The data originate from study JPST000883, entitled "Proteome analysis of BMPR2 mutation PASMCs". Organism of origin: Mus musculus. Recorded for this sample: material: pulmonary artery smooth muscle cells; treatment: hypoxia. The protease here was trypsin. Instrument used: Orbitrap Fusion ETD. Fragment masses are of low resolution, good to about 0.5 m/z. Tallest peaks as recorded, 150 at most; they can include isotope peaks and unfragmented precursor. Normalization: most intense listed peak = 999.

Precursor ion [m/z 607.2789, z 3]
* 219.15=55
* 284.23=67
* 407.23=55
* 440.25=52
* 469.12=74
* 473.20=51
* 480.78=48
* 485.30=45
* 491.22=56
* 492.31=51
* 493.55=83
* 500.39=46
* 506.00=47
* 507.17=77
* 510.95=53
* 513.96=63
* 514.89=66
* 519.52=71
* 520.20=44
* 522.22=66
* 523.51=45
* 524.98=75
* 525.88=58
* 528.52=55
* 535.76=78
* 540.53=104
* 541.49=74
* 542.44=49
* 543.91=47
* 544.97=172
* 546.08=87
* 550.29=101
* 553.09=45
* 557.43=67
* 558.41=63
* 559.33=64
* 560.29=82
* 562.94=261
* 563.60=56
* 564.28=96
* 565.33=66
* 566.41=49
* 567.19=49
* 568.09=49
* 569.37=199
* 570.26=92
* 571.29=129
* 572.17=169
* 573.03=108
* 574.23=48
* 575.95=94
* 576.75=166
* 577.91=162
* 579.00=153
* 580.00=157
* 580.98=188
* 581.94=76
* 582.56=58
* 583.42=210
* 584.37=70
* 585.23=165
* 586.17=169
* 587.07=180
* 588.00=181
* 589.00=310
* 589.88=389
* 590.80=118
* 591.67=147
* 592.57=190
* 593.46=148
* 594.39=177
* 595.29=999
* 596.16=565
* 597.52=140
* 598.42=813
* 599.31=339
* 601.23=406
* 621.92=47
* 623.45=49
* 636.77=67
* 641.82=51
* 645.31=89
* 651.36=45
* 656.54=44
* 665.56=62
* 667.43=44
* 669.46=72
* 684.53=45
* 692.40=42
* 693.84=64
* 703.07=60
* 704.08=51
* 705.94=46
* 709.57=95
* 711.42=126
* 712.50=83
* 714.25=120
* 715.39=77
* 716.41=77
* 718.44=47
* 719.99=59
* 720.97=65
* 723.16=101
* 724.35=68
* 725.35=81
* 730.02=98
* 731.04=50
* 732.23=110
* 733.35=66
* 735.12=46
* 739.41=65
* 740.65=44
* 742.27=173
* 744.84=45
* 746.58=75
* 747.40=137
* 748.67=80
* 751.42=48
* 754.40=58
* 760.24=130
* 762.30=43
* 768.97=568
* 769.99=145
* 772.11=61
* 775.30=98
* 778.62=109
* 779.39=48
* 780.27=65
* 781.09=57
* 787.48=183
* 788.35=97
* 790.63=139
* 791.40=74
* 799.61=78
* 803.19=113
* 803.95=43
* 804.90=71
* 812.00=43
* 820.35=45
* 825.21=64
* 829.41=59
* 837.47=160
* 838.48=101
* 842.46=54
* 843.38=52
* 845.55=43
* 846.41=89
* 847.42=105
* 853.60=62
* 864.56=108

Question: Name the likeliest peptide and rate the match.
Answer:
* DMDELKKEVSMDDHK	very strong

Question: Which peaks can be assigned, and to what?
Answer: 284.23 y2 +HK; 645.31 y5 +MDD; 730.02 y12 2+; 787.48 y13 2+ +D; 491.22 b4; 711.42 b12 2+; 768.97 b13 2+ +D; 837.47 b14 2+ +H; 586.17 b5-H2O; 544.97 y9 2+ or b9 2+; 714.25 y6-H2O or b6-H2O; 732.23 y6 or b6; 601.23 prec-H2O 3+

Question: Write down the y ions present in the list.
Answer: y2, y5, y12 and y13.

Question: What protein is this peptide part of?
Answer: Sodium/potassium-transporting ATPase subunit alpha-1 (Atp1a1, Q8VDN2), residues 31 to 45.